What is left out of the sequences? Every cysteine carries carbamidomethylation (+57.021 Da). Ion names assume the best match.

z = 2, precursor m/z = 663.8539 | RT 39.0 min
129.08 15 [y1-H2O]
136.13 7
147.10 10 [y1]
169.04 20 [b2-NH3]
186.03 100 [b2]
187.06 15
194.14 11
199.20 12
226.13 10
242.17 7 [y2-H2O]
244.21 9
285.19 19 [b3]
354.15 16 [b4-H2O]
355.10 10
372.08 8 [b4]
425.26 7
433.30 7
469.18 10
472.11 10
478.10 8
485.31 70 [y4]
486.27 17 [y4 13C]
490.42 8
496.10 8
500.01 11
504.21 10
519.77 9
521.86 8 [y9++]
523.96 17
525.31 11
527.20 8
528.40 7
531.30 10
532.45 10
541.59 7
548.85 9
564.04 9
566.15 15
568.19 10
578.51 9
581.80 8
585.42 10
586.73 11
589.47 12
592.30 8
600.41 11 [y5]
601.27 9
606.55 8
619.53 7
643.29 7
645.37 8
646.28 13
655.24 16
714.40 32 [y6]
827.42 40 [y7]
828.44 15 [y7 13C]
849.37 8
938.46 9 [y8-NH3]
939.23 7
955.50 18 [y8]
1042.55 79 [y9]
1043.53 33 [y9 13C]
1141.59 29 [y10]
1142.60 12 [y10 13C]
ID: GQVSQLNDPQLK
Est. probability: 99%
Alternative assignments: none
Modified residues: none; Elemental formula: C56H95N17O20; Explained intensity: 58%; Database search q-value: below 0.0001; Measured neutral mass: 1325.693 Da; Order taken from the database: G1-Q2, P9-L11

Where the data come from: Proteolysis was carried out with trypsin. Data were collected with HCD fragmentation on Orbitrap Fusion. The fragment scans are low resolution (about ±0.5 m/z).